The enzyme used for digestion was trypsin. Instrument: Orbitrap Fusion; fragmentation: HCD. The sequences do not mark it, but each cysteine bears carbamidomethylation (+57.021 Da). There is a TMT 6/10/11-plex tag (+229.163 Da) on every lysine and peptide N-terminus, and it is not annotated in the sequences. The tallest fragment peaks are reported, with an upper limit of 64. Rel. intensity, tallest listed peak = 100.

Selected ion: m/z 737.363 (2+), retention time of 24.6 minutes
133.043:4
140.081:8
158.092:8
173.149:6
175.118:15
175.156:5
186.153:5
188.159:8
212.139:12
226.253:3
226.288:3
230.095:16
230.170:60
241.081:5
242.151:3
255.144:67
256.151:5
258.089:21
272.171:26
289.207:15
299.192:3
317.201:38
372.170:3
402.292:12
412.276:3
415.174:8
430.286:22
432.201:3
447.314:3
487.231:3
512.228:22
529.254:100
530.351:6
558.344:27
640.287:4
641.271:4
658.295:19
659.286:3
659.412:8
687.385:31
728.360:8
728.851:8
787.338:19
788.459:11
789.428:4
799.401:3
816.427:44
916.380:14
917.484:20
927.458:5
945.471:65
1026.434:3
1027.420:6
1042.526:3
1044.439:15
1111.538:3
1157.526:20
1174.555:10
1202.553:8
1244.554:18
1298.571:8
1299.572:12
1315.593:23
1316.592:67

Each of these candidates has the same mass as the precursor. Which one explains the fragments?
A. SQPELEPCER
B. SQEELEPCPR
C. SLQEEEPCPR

C (SLQEEEPCPR).

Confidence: 99%
Peak annotations:
y4 529.254
y2-NH3 255.144
b6 945.471
tag ion 230.170
b5 816.427
b1 317.201
b4 687.385
b3 558.344
y2 272.171
b2 430.286
y4-NH3 512.228
internal-PC 258.089
y9 1157.526
y5 658.295
y6 787.338
internal-PC-CO 230.095
a1 289.207
y1 175.118
y8 1044.439
y7 916.380
a2 402.292
a8 1174.555
y1-NH3 158.092
b8 1202.553
parent-NH3(2+) 728.851
parent-H2O(2+) 728.360
y3-NH3 415.174
a3 530.351
y8-NH3 1027.420
b6-H2O 927.458
imm C(cam) 133.043
y5-H2O 640.287
y5-NH3 641.271
b7 1042.526
y3 432.201
internal-LQ 242.151
y8-H2O 1026.434
b2-H2O 412.276
b5-NH3 799.401